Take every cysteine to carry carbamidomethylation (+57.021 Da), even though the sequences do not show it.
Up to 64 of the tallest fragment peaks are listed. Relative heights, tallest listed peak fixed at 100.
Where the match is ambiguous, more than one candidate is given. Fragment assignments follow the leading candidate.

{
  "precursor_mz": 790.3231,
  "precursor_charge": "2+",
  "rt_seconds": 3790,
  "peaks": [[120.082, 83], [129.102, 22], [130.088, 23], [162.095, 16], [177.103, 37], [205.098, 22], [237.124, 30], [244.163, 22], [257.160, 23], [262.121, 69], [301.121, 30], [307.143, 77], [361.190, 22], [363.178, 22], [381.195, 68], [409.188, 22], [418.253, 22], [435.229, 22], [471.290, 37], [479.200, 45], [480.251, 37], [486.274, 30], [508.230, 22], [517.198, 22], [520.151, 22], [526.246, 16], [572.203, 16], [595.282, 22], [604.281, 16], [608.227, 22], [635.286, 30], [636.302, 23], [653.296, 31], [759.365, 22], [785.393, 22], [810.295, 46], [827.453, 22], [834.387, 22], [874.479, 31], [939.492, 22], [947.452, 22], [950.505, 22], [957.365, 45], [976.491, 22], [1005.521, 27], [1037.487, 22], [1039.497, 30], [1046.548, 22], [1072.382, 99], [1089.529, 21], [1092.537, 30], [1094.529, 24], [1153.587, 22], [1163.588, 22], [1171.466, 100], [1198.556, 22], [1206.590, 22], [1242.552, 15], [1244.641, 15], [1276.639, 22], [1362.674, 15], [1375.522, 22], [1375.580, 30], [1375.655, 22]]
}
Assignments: 307.143: y2, 479.200: y4, 608.227: y5, 810.295: y7, 957.365: y8, 1072.382: y9, 1171.466: y10, 1375.522: y12, 205.098: b2, 262.121: b3, 409.188: b4, 129.102: y1-H2O, 130.088: y1-NH3, 177.103: a2, 381.195: a4, 120.082: F immonium
Plausible peptides: {"GFGFVDFDSEGDCK": "99%"}
Molecular formula: C69H94N16O25S
Explained intensity: 42%
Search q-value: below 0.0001
Precursor neutral mass: 1578.632 Da

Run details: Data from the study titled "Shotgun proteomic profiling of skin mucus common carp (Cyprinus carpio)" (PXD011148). Sample: Cyprinus carpio. Sample details: material: skin mucus; treatment: Ichthyophthirius multifiliis exposure by cohabitation; time: 9 days post-exposure; group: exposed 9 days. Protein cleavage by trypsin. The data come from TripleTOF 5600.